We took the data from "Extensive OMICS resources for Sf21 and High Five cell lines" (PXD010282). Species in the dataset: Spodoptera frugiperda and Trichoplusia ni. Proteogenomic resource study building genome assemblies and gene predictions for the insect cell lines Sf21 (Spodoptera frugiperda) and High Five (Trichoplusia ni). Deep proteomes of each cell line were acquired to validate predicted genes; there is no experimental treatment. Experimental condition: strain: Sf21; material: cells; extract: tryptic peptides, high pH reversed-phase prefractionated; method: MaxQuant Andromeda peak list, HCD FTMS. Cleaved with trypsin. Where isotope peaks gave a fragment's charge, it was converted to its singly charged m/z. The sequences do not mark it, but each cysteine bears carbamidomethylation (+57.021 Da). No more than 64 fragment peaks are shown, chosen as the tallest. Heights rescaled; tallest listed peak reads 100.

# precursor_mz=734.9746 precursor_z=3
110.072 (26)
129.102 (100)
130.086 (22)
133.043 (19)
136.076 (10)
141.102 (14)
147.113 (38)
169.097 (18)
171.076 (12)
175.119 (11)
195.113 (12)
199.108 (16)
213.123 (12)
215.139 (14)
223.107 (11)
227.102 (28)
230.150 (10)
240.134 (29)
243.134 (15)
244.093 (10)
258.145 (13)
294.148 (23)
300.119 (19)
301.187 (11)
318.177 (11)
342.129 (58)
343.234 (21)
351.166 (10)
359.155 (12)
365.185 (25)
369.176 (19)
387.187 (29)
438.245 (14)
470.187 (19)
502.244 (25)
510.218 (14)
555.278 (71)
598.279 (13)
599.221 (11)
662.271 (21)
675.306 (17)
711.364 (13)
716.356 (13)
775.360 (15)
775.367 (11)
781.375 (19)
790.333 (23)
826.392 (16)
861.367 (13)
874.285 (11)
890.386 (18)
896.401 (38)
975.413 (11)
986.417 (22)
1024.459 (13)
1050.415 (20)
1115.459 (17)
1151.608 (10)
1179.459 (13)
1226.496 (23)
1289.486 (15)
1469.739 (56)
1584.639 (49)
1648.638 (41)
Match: KEEPAPEDQECDLCHAM[Oxidation]K [secure, 99%]
Mods: oxidation on M17
Formula: C88H139N25O35S3
Error: -0.4 ppm
Backbone bonds with an ion: 14 of 17
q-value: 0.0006
Precursor neutral mass: 2201.902 Da
Order not shown by the fragments: K1-E2, P4-A5, P6-E7
Peak annotations: 110.072 = Imm-H; 129.102 = y1-18; 130.086 = y1-17; 133.043 = Imm-C(cam); 147.113 = y1; 230.150 = a2; 240.134 = b2-18; 258.145 = b2; 294.148 = y2; 301.187 = y3-64; 342.129 = internal-PED; 365.185 = y3; 369.176 = b3-18; 387.187 = b3; 438.245 = y4-64; 470.187 = internal-PEDQ; 502.244 = y4; 510.218 = internal-PAPED; 555.278 = b5; 598.279 = y5-64; 662.271 = y5; 711.364 = y6-64; 775.360 = y6; 781.375 = b7; 826.392 = y7-64; 890.386 = y7; 896.401 = b8; 986.417 = y8-64; 1024.459 = b9; 1050.415 = y8; 1115.459 = y9-64; 1179.459 = y9; 1584.639 = y13-64; 1648.638 = y13